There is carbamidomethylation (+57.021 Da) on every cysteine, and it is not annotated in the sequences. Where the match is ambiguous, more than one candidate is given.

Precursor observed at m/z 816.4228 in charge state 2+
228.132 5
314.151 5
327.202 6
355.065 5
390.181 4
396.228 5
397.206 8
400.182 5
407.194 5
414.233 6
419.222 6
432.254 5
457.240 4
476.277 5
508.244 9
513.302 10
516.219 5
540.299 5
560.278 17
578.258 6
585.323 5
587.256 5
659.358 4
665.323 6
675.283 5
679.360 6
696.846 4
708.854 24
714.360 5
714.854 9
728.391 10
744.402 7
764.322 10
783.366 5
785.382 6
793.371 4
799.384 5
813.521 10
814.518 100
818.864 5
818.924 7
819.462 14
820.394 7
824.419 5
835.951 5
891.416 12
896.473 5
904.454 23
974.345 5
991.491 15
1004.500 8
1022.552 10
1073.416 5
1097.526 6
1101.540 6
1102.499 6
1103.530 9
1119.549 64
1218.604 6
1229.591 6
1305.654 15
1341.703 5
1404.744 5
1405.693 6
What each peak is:
b2	228.132
b3	327.202
y3-NH3	390.181
b4-H2O	396.228
b4-NH3	397.206
b4	414.233
b5	513.302
y10++	560.278
b7	728.391
y8	904.454
y9	991.491
y10-H2O	1101.540
y10-NH3	1102.499
y10	1119.549
y11	1218.604
y12	1305.654
Possible sequences:
* VQVSVQSPEGITTMR [0.90]
Elemental formula: C68H118N20O24S
Calculated mass: 1630.8349 Da
Precursor mass error: -2.3 ppm
Intensity explained: 34%
Bonds covered: 6 of 14
Measured neutral mass: 1630.831 Da
Stretches of unproven order: V1-Q2, P8-R15

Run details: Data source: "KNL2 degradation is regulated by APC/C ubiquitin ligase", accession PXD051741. Organism(s): Arabidopsis thaliana. Sample conditions: extract: IgG bead affinity purification, in-gel tryptic digest. Protein cleavage by trypsin. The peptides were measured on maXis.